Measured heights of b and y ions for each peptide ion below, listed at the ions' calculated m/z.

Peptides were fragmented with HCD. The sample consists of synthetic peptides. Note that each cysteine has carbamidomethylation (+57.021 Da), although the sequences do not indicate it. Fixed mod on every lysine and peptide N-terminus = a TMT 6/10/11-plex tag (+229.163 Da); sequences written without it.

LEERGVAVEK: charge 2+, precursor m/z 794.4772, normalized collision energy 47
> 343.254/98.0 "b(1)"
> 376.276/68.7 "y(1)"
> 472.297/100.0 "b(2)"
> 494.311/12.1 "y(7)^2"
> 505.318/37.4 "y(2)"
> 558.832/10.1 "y(8)^2"
> 601.339/62.6 "b(3)"
> 604.387/18.2 "y(3)"
> 675.424/29.3 "y(4)"
> 757.441/24.2 "b(4)"
> 774.492/9.1 "y(5)"
> 814.462/10.1 "b(5)"
> 831.514/19.2 "y(6)"
> 913.530/8.1 "b(6)"
> 984.568/9.1 "b(7)"
> 1083.636/7.1 "b(8)"
> 1212.679/16.2 "b(9)"

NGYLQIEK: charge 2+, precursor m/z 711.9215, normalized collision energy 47
> 344.213/65.0 "b(1)"
> 376.276/48.0 "y(1)"
> 401.235/98.0 "b(2)"
> 505.318/27.0 "y(2)"
> 564.298/100.0 "b(3)"
> 618.402/19.0 "y(3)"
> 677.382/42.0 "b(4)"
> 746.461/4.0 "y(4)"
> 805.441/35.0 "b(5)"

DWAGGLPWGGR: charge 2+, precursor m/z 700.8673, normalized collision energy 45
> 175.119/33.0 "y(1)"
> 232.140/6.0 "y(2)"
> 289.162/14.0 "y(3)"
> 345.197/100.0 "b(1)"
> 475.241/5.0 "y(4)"
> 531.276/22.0 "b(2)"
> 572.294/29.0 "y(5)"
> 602.314/12.0 "b(3)"
> 659.335/20.0 "b(4)"
> 685.378/3.0 "y(6)"
> 716.357/67.0 "b(5)"
> 742.399/4.0 "y(7)"
> 799.421/10.0 "y(8)"
> 829.441/18.0 "b(6)"
> 870.458/11.0 "y(9)"
> 1056.537/29.0 "y(10)"

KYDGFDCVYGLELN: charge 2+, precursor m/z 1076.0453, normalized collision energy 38
> 133.061/13.0 "y(1)"
> 246.145/8.0 "y(2)"
> 587.428/13.0 "b(1)"
> 672.837/100.0 "b(7)^2"
> 722.371/49.0 "b(8)^2"
> 750.491/3.0 "b(2)"
> 803.902/22.0 "b(9)^2"
> 832.413/38.0 "b(10)^2"
> 865.518/20.0 "b(3)"
> 888.955/3.0 "b(11)^2"
> 922.540/2.0 "b(4)"
> 953.477/2.0 "b(12)^2"
> 1069.608/3.0 "b(5)"
> 1184.635/14.0 "b(6)"
> 1344.666/6.0 "b(7)"
> 1443.734/3.0 "b(8)"
> 1663.819/1.0 "b(10)"

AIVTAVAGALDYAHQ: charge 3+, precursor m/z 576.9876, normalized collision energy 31
> 147.076/7.0 "y(1)"
> 284.135/33.0 "y(2)"
> 355.172/11.0 "y(3)"
> 373.677/3.0 "y(6)^2"
> 414.291/6.0 "b(2)"
> 513.360/10.0 "b(3)"
> 518.236/14.0 "y(4)"
> 614.407/20.0 "b(4)"
> 633.263/29.0 "y(5)"
> 685.445/100.0 "b(5)"
> 746.347/28.0 "y(6)"
> 784.513/30.0 "b(6)"
> 817.384/9.0 "y(7)"
> 855.550/6.0 "b(7)"
> 874.405/45.0 "y(8)"
> 912.572/6.0 "b(8)"
> 945.442/24.0 "y(9)"
> 983.609/4.0 "b(9)"